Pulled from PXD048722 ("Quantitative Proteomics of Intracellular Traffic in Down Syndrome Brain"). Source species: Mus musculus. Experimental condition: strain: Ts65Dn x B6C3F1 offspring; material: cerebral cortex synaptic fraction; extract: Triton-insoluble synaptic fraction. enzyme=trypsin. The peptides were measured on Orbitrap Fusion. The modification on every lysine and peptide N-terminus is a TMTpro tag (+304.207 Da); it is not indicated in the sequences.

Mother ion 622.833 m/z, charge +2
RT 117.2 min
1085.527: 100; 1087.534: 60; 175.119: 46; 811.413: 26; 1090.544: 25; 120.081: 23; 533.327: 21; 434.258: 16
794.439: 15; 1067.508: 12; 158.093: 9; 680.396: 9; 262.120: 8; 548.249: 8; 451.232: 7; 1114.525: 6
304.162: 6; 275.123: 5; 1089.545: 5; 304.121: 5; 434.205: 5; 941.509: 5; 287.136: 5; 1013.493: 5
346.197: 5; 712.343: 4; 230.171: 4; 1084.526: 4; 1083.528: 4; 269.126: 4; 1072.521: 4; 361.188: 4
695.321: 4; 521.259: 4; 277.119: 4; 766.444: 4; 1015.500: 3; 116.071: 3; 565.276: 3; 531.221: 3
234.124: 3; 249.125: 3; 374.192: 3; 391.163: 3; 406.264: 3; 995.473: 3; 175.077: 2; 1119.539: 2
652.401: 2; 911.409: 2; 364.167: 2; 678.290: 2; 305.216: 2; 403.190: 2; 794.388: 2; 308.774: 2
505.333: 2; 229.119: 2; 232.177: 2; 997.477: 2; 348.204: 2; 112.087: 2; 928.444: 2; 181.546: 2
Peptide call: EVFNFER - firm
Monoisotopic mass: 1243.6522 Da
Explained intensity: 46%
Bond coverage: 6 of 6
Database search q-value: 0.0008
Source protein: Leucine-rich repeat-containing protein 7 (Lrrc7, Q80TE7)
Taxon: Mus musculus
Precursor neutral mass: 1243.651 Da
Order not shown by the fragments: none
Peak identities:
1085.527: 100 unassigned; 1087.534: 60 unassigned; 175.119: 46 y(1)+; 811.413: 26 y(6)+; 1090.544: 25 unassigned; 120.081: 23 imm. F; 533.327: 21 b(2)+; 434.258: 16 b(1)+
794.439: 15 b(4)+; 1067.508: 12 unassigned; 158.093: 9 y(1)-NH3+; 680.396: 9 b(3)+; 262.120: 8 int(FN); 548.249: 8 y(4)-NH3+; 451.232: 7 y(3)+; 1114.525: 6 unassigned
304.162: 6 y(2)+; 275.123: 5 unassigned; 1089.545: 5 unassigned; 304.121: 5 unassigned; 434.205: 5 y(3)-NH3+; 941.509: 5 b(5)+; 287.136: 5 y(2)-NH3+; 1013.493: 5 unassigned
346.197: 5 unassigned; 712.343: 4 y(5)+; 230.171: 4 unassigned; 1084.526: 4 unassigned; 1083.528: 4 unassigned; 269.126: 4 unassigned; 1072.521: 4 unassigned; 361.188: 4 int(VFN)
695.321: 4 y(5)-NH3+; 521.259: 4 unassigned; 277.119: 4 int(FE); 766.444: 4 a(4)+; 1015.500: 3 unassigned; 116.071: 3 unassigned; 565.276: 3 y(4)+; 531.221: 3 unassigned
234.124: 3 int(FN-CO); 249.125: 3 int(FE-CO); 374.192: 3 unassigned; 391.163: 3 int(NFE); 406.264: 3 a(1)+; 995.473: 3 unassigned; 175.077: 2 unassigned; 1119.539: 2 unassigned
652.401: 2 a(3)+; 911.409: 2 unassigned; 364.167: 2 unassigned; 678.290: 2 unassigned; 305.216: 2 whole tag; 403.190: 2 unassigned; 794.388: 2 y(6)-NH3+; 308.774: 2 unassigned
505.333: 2 a(2)+; 229.119: 2 unassigned; 232.177: 2 unassigned; 997.477: 2 unassigned; 348.204: 2 unassigned; 112.087: 2 imm. R-NH3; 928.444: 2 unassigned; 181.546: 2 unassigned